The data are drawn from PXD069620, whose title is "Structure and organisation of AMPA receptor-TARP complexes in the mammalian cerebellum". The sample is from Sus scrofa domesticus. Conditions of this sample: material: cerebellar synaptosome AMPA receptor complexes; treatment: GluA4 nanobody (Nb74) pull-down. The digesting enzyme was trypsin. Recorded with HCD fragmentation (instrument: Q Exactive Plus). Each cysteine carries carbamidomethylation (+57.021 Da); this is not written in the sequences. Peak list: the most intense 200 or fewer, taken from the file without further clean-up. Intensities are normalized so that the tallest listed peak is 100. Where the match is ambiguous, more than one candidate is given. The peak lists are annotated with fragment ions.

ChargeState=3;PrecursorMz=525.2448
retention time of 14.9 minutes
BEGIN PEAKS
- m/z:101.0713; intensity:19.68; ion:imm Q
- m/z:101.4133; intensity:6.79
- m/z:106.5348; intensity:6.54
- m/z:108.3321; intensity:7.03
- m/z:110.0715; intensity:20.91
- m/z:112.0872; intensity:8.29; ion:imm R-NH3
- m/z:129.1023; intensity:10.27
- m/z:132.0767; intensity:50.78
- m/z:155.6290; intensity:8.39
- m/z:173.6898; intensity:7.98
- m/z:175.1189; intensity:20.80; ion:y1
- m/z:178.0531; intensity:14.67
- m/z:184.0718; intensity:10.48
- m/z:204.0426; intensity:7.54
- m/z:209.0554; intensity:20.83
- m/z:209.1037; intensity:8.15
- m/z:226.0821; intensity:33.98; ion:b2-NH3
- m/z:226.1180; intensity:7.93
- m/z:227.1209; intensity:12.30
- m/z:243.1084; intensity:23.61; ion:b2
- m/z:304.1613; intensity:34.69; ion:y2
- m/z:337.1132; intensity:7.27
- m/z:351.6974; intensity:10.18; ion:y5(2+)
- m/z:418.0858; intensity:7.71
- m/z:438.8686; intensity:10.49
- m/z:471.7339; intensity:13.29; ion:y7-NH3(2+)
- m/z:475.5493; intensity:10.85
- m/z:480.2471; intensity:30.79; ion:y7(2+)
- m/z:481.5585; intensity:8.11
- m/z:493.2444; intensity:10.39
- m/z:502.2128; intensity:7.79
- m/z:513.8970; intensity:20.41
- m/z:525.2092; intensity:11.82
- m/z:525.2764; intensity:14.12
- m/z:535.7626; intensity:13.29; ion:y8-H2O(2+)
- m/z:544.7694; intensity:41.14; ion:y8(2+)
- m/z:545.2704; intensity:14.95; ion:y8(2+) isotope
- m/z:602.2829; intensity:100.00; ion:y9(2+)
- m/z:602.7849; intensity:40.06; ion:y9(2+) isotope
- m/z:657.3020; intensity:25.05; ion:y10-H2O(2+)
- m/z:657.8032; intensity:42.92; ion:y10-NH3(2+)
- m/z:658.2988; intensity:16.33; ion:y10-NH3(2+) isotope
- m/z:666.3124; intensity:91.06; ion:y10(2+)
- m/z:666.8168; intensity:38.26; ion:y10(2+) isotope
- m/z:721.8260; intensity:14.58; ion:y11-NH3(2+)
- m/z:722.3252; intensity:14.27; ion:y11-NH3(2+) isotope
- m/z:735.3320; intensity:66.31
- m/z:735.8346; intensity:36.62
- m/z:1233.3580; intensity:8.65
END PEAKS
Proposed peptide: NQQDEQERIEER
Confidence: near certain
Modifications: none
Calculated mass: 1572.7128 Da
Share of listed intensity explained: 61%
Cleavages seen: 7 of 11
Measured neutral mass: 1572.713 Da
Order taken from the database: N1-Q2, Q6-E7, R8-E10